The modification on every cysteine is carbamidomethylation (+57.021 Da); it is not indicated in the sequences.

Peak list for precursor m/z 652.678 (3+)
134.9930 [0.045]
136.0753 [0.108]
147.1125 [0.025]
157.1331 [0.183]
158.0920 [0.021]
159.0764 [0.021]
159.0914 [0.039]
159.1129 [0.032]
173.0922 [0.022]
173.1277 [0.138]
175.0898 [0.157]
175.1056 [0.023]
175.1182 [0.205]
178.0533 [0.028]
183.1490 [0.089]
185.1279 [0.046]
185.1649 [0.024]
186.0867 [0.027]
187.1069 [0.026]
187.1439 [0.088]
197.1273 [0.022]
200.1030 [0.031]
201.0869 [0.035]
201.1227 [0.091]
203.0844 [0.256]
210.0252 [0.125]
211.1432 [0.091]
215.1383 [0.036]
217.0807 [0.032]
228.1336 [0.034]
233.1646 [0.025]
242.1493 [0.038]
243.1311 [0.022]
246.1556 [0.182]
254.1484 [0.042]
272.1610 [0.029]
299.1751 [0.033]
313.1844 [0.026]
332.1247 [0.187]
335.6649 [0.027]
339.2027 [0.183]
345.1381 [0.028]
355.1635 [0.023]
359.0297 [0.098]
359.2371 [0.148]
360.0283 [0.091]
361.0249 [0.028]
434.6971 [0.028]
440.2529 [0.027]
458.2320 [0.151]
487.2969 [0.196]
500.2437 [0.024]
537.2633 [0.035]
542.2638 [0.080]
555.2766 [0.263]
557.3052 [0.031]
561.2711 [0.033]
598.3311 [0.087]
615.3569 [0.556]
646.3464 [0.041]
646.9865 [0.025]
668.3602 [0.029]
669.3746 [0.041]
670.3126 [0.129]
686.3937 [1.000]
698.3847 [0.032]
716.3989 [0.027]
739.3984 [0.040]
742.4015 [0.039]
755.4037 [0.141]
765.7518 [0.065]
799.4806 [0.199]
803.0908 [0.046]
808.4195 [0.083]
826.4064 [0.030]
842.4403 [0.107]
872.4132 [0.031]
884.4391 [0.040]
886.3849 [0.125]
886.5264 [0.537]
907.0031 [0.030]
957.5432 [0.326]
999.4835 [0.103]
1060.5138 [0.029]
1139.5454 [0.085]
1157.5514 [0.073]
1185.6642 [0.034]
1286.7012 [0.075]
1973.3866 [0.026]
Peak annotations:
- 157.1331: internal LA-CO
- 158.0920: y1-NH3
- 159.0764: internal AS
- 173.0922: internal AE-CO
- 173.1277: internal SL-CO
- 175.0898: a2
- 175.1182: y1
- 183.1490: internal PL-CO
- 185.1279: internal LA
- 200.1030: internal AQ
- 201.0869: internal AE
- 201.1227: internal SL
- 203.0844: b2
- 211.1432: internal PL
- 217.0807: internal TD
- 242.1493: internal LQ
- 246.1556: y2
- 254.1484: internal LAS-H2O
- 272.1610: internal LAS
- 313.1844: internal LAQ
- 332.1247: b3
- 339.2027: internal PLQ
- 345.1381: internal QTD
- 359.2371: y3
- 440.2529: internal PLQT
- 487.2969: y4
- 542.2638: b5
- 555.2766: internal PLQTD
- 598.3311: y5-NH3
- 615.3569: y5
- 668.3602: internal PLQTDL
- 669.3746: y6-NH3
- 670.3126: b6
- 686.3937: y6
- 799.4806: y7
- 886.3849: b8
- 957.5432: y9
- 999.4835: b9
- 1139.5454: b11-H2O
- 1157.5514: b11
- 1185.6642: y11
- 1286.7012: y12
Best candidate: MAEPLQTDLASLAQQLAR
Reliability: 0.99
Modifications: none | Elemental formula: C83H142N24O28S | Monoisotopic mass: 1955.0146 Da | Share of listed intensity explained: 68% | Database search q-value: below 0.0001 | Species: Pseudomonas aeruginosa | Observed mass: 1955.012 Da | Stretches of unproven order: M1-A2, P4-L5, A10-S11

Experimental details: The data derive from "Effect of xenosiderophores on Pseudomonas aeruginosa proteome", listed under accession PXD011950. Species sampled: Pseudomonas aeruginosa PAO1. enzyme=trypsin. Acquisition instrument: Q Exactive.